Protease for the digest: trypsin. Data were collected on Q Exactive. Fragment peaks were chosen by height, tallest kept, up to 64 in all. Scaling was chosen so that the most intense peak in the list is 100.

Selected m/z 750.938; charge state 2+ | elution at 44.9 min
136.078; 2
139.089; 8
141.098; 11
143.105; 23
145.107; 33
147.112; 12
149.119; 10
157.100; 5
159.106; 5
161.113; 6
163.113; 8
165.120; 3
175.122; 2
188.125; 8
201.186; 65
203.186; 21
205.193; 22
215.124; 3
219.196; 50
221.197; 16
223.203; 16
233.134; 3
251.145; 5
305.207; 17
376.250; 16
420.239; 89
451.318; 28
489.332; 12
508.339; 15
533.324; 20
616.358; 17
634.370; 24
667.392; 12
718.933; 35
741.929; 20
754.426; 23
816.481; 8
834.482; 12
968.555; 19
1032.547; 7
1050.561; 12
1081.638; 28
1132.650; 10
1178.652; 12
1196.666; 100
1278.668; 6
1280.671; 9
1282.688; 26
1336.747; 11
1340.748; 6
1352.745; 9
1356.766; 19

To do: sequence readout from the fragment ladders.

The 2+ precursor ion, m/z 750.938, has neutral mass 1499.861 Da.

Stepping through the y ions from the C-terminus, beginning from water plus a proton (19.018):
y1 451.318: +432.300 = K(+304.21)
y3 667.392: +216.074 = a gap that could be D + T, or E + S
y4 754.426: +87.034 = S
y6 968.555: +214.129 = a gap that could be L/I + T
y7 1081.638: +113.083 = L/I
From the final y ion to the full peptide (MH+): 419.23 = D with the terminal +304.21

Starting from a proton (1.007), the b series reads from the N-terminus:
b1 420.239: +419.232 = D with the terminal +304.21
b2 533.324: +113.085 = L/I
b3 634.370: +101.046 = T
b5 834.482: +200.112 = a gap that could be L/I + S, or T + V
b7 1050.561: +216.079 = a gap that could be D + T, or E + S
MH+ less water exceeds the last b ion by 432.30, corresponding to K(+304.21)

Between the cleavages of b 634.370 and y 754.426, by the precursor mass: 113.08 = L/I

So far the sequence reads [iTRAQ8plex]-DLTLS<gap 216.079>K[iTRAQ8plex], with masses in place of the unread parts. Any L could be I.

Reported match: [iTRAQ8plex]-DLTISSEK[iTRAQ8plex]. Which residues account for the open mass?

The gap of 216.079 is SE, calculated 216.075.
Whole peptide: calculated 1499.866 Da, measured 1499.861.

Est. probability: 99%
Ion assignments:
420.239	b1
451.318	y1
533.324	b2
616.358	b3-H2O
634.370	b3
667.392	y3
741.929	p-H2O++
754.426	y4
816.481	b5-H2O
834.482	b5
968.555	y6
1032.547	b7-H2O
1050.561	b7
1081.638	y7